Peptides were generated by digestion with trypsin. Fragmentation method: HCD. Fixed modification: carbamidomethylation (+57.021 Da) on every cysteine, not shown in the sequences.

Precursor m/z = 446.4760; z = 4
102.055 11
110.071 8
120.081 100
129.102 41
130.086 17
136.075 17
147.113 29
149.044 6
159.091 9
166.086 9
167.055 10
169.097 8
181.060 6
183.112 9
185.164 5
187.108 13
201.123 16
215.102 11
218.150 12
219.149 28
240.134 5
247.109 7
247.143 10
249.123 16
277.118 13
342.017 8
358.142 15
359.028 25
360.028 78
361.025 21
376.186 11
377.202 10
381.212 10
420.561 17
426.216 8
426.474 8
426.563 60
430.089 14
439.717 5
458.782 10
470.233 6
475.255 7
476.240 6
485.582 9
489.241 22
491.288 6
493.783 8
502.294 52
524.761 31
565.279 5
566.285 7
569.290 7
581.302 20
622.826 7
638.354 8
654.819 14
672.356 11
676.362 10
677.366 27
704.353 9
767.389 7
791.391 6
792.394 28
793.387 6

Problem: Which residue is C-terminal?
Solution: Residue: lysine (K).

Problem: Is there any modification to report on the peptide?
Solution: Yes; oxidation on M5.

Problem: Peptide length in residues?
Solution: Residues: 15.

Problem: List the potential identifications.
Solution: VFEVM[+15.9949]LATDRSHYAK (prob. 0.99)

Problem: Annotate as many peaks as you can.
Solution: 147.11 [y1 +K], 218.15 [y2 +A], 381.21 [y3 +Y], 489.24 [y8 2+], 524.76 [y9 2+ +A], 581.30 [y10 2+ +L], 654.82 [y11 2+ +M[+15.9949]], 704.35 [y12 2+ +V], 247.14 [b2 +VF], 376.19 [b3 +E], 475.26 [b4 +V], 129.10 [y1-H2O], 130.09 [y1-NH3], 201.12 [y2-NH3], 672.36 [y12-CH4SO 2+], 219.15 [a2], 102.06 [immonium E], 110.07 [immonium H], 120.08 [immonium F], 136.08 [immonium Y]

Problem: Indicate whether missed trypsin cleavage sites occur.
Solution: Missed sites: 1, after R10.